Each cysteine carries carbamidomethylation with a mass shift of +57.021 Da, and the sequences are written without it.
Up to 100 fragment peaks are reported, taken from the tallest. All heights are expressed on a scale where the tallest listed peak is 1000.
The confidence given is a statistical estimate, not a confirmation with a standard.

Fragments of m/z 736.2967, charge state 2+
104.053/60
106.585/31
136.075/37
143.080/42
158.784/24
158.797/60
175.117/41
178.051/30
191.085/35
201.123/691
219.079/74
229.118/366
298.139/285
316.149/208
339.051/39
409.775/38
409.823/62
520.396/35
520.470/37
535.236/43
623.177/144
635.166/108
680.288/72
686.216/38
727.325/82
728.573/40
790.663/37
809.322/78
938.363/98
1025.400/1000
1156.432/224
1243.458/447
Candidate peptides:
1. DLSMSEEDQMMR, 0.99
Molecular formula: C56H94N16O24S3
Precursor mass error: -0.0 ppm
Matched intensity: 80%
Backbone bonds with an ion: 7 of 11
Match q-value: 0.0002
Protein's organism: Homo sapiens
Precursor neutral mass: 1470.579 Da
Order not shown by the fragments: D1-L2, D8-M11
Ions assigned: y1+ = 175.117 | y5+ = 680.288 | y6+ = 809.322 | y7+ = 938.363 | y8+ = 1025.400 | y9+ = 1156.432 | y10+ = 1243.458 | b2+ = 229.118 | b3+ = 316.149 | b3-H2O+ = 298.139 | a2+ = 201.123 | SM-CO internal = 191.085 | SM internal = 219.079 | imm. M = 104.053

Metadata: Derived from Homo sapiens. DSP-crosslinked HCT116 lysates; antibody pull-down on protein G magnetic beads, on-column trypsin digestion, C18 StageTips; 50 cm PepMap column, 140 min gradient, Q Exactive Plus, data-dependent top-10 HCD; MaxQuant/Andromeda peak lists. Conditions of this sample: strain: HCT116; material: cells; treatment: DSP crosslinking; extract: immunoprecipitation, on-bead tryptic digest. Cleavage enzyme: trypsin. Spectra from Q Exactive Plus. Note that fragments of known charge are reported as if singly charged.